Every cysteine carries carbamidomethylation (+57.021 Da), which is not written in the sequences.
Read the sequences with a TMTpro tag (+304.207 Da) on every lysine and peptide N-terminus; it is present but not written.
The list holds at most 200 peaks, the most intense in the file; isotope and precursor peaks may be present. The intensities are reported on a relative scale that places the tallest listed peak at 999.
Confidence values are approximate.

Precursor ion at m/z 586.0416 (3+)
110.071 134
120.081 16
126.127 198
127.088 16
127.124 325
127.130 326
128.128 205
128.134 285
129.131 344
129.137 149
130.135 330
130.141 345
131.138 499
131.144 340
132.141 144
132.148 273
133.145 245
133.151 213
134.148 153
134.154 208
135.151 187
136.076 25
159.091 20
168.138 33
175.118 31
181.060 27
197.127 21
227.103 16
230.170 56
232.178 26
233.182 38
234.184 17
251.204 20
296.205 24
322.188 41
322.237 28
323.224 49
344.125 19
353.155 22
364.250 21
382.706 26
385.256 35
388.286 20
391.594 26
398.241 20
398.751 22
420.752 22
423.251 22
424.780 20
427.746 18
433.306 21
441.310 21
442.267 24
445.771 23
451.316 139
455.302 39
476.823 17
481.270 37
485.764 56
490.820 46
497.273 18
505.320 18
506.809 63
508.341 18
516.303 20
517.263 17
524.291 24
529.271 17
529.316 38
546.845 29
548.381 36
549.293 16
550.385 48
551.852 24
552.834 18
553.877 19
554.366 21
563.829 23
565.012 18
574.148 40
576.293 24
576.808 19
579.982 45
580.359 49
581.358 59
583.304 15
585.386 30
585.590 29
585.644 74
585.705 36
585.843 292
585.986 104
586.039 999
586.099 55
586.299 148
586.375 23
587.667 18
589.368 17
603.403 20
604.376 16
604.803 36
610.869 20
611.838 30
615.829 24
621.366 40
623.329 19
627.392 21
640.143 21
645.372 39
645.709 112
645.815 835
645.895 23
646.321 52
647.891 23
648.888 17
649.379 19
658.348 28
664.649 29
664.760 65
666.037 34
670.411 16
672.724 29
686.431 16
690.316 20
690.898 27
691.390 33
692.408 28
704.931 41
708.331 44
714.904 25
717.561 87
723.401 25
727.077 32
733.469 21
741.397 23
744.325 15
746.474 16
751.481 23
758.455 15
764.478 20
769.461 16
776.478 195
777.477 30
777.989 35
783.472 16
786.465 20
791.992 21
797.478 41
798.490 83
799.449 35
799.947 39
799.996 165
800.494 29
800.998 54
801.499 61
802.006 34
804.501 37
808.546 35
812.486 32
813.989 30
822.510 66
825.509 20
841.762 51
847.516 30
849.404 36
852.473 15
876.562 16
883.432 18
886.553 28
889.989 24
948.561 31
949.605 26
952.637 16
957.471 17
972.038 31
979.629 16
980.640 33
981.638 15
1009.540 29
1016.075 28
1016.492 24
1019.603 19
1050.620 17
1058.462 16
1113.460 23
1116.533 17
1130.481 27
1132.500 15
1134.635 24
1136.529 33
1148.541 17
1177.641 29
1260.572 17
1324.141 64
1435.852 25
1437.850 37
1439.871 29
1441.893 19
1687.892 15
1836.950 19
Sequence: KATAPEVK 65%; or none of these 35%
Neutral mass: 1755.103 Da
Identified fragments: 586.039 precursor+++, 131.138 reporter ion, 130.141 reporter ion, 129.131 reporter ion, 131.144 reporter ion, 130.135 reporter ion, 127.130 reporter ion, 127.124 reporter ion, 128.134 reporter ion, 132.148 reporter ion, 133.145 reporter ion, 133.151 reporter ion, 134.154 reporter ion, 128.128 reporter ion, 126.127 reporter ion, 776.478 y4+, 135.151 reporter ion, 134.148 reporter ion, 129.137 reporter ion, 132.141 reporter ion, 451.316 y1+, 580.359 precursor-NH3+++, 550.385 y2+, 490.820 b4++, 455.302 b3++, 808.546 b2+, 980.640 b4+, 948.561 y6+, 777.477 y4+ isotope, 847.516 y5+, 586.375 precursor+++ isotope, 433.306 y1-H2O+, 1019.603 y7+, 952.637 a4+, 981.638 b4+ isotope

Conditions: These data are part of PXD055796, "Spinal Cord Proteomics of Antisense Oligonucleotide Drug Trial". Species of origin: Homo sapiens. The peptides result from digestion with trypsin. The instrument was Orbitrap Astral, and the fragmentation method was HCD.